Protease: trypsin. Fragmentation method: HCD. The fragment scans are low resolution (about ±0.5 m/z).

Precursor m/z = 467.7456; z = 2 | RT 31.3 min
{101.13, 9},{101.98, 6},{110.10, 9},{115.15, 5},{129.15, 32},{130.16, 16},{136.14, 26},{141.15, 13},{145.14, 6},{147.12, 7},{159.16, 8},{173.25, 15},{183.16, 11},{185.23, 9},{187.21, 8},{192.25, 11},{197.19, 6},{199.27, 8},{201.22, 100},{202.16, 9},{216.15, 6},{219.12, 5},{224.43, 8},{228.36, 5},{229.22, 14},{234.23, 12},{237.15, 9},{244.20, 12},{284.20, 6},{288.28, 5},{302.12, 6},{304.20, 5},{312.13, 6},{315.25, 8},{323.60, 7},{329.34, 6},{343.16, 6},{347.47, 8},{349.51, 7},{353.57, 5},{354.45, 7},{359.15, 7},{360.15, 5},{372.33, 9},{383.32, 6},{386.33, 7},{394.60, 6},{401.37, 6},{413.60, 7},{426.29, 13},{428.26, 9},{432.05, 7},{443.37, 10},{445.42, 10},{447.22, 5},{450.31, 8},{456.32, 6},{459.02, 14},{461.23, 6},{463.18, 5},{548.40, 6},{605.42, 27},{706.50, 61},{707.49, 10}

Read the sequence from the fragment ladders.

Precursor m/z = 467.7456, charge = 2+, neutral mass = 933.477 Da.

Stepping through the y ions from the C-terminus, beginning from water plus a proton (19.018):
y1 147.12: +128.10 = K/Q
y2 234.23: +87.11 = S
y3 347.47: +113.24 = L/I
y4 461.23: +113.76 = N
y5 548.40: +87.17 = S
y6 605.42: +57.02 = G
y7 706.50: +101.08 = T
Going from the last y ion to the whole peptide (MH+): 227.98 = a gap (could be D + L/I, or E + V, or M + P, or N + N, in either order)

That gives <gap 227.98>TGSNLS(K/Q); these steps do not settle the rest. Mass does not tell L from I, so L stands for either.

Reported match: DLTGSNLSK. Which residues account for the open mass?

DL accounts for the 227.98 gap (calc. 228.111).
Peptide mass: 933.477 Da (calculated).

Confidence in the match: firm
Marked peaks: 201.22 a(2); 706.50 y(7); 129.15 y(1)-H2O; 605.42 y(6); 229.22 b(2); 459.02 precursor-H2O++; 234.23 y(2); 443.37 y(4)-H2O; 707.49 y(7) isotope; 347.47 y(3); 147.12 y(1); 312.13 b(3)-H2O; 329.34 y(3)-H2O; 461.23 y(4); 456.32 b(5)-H2O; 216.15 y(2)-H2O; 548.40 y(5)